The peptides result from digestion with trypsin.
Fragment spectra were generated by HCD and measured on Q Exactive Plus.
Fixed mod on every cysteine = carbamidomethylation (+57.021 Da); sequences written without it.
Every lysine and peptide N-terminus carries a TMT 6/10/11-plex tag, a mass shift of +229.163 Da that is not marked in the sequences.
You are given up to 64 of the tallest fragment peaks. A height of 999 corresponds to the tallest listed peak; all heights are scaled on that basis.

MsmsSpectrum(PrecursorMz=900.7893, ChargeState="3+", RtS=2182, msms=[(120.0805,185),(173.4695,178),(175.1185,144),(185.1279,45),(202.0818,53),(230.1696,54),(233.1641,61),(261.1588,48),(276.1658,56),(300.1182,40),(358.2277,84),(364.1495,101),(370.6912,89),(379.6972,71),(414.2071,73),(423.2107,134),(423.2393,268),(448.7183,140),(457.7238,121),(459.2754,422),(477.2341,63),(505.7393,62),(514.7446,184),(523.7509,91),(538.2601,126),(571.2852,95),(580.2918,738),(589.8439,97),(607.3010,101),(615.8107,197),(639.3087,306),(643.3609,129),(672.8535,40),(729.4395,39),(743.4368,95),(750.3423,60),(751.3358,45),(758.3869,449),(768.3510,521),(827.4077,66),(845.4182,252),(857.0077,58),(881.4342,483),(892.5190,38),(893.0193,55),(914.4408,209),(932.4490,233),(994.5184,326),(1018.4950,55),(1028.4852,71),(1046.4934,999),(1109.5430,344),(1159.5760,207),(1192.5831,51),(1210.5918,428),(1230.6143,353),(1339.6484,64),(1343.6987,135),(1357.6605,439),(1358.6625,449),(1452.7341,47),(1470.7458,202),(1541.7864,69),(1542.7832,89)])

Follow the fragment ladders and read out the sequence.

From precursor m/z 900.7893 and charge 3+, the neutral mass comes to 2699.346 Da.

y series read C-terminus first; origin at water plus a proton (19.018):
y1 175.1185: +156.1007 = R
y2 276.1658: +101.0473 = T
y4 538.2601: +262.0943 = a gap that fits D + F, or M + M (order open)
y5 639.3087: +101.0486 = T
y6 768.3510: +129.0423 = E
y7 881.4342: +113.0832 = L/I
y8 994.5184: +113.0842 = L/I
y9 1109.5430: +115.0246 = D
y10 1210.5918: +101.0488 = T
y11 1357.6605: +147.0687 = F
y12 1470.7458: +113.0853 = L/I
y13 1541.7864: +71.0406 = A
Intact peptide (MH+) less the final y ion: 1158.57 = a gap of unknown composition

Take a proton (1.007) as the start and read the b series from the N-terminus:
b1 358.2277: +357.2204 = Q with the terminal +229.16
b2 459.2754: +101.0477 = T
b4 643.3609: +184.0855 = a gap that fits P + S (order open)
b5 758.3869: +115.0260 = D
b6 845.4182: +87.0313 = S
b7 932.4490: +87.0308 = S
b8 1046.4934: +114.0444 = N
b9 1159.5760: +113.0826 = L/I
b10 1230.6143: +71.0383 = A
b11 1343.6987: +113.0844 = L/I

Sequence with mass gaps: QT[184.0855]DSSNLALFTDLLET[262.0943]TR. Read L as L or I.

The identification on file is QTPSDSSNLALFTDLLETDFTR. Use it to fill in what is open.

184.0855 Da is PS, whose residues add up to 184.085.
262.0943 Da is DF, whose residues add up to 262.095.
The whole peptide comes to 2699.349 Da, against 2699.346 measured.

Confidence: 0.99
Peak assignments: 1046.4934 b8, 768.3510 y6, 881.4342 y7, 758.3869 b5, 1358.6625 y11+i, 1357.6605 y11, 1210.5918 y10, 459.2754 b2, 1230.6143 b10, 1109.5430 y9, 994.5184 y8, 639.3087 y5, 845.4182 b6, 932.4490 b7, 914.4408 b7-18, 1159.5760 b9, 1470.7458 y12, 120.0805 imm. F, 175.1185 y1, 1343.6987 b11, 643.3609 b4, 538.2601 y4, 364.1495 FTD internal, 1542.7832 y13+i, 358.2277 b1, 1028.4852 b8-18, 1541.7864 y13, 827.4077 b6-18, 1339.6484 y11-18, 477.2341 LFTD internal, 233.1641 LF-28 internal, 750.3423 y6-18, 276.1658 y2, 1018.4950 a8, 230.1696 intact tag, 202.0818 SN internal, 1192.5831 y10-18, 261.1588 LF internal, 1452.7341 y12-18, 185.1279 LA internal, 300.1182 PSD internal